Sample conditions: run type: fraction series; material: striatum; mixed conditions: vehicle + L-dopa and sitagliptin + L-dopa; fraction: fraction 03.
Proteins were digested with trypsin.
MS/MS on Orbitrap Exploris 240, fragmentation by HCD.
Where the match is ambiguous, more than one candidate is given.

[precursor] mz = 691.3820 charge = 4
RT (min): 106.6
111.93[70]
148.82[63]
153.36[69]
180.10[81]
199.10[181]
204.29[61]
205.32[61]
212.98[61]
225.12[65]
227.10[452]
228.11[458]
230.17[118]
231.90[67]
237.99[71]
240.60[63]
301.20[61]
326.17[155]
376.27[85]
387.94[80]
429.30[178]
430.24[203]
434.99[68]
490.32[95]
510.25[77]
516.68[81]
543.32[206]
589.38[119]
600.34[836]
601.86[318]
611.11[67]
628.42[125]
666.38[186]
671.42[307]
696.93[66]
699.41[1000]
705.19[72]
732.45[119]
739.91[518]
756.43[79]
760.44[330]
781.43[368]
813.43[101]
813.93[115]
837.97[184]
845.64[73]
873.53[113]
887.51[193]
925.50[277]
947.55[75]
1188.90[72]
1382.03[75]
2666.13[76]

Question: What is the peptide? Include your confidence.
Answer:
1. [TMT6plex]-AELGVPEVLM[Oxidation]FETEDLVLRK[TMT6plex] [0.99]

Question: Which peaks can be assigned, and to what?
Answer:
- int PE-CO, 199.10
- int PE, 227.10
- cleaved tag, 230.17
- b1, 301.20
- int VPE, 326.17
- y1, 376.27
- y5^2+, 429.30
- b2, 430.24
- b3, 543.32
- b4, 600.34
- y8^2+, 601.86
- y3-NH3, 628.42
- y9^2+, 666.38
- a5, 671.42
- b5, 699.41
- y10^2+, 739.91
- y11-CH4SO^2+, 781.43
- y11^2+, 813.43
- y11^2+ 13C, 813.93
- b7, 925.50

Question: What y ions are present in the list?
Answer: y1, y5, y8, y9, y10 and y11.

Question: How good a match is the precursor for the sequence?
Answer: Expected m/z 691.3908; deviation -12.7 ppm.

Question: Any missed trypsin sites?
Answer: Uncut after R19; total 1.

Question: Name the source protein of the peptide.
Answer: GAS2-like protein 1 (Gas2l1, Q8JZP9), residues 112 to 131.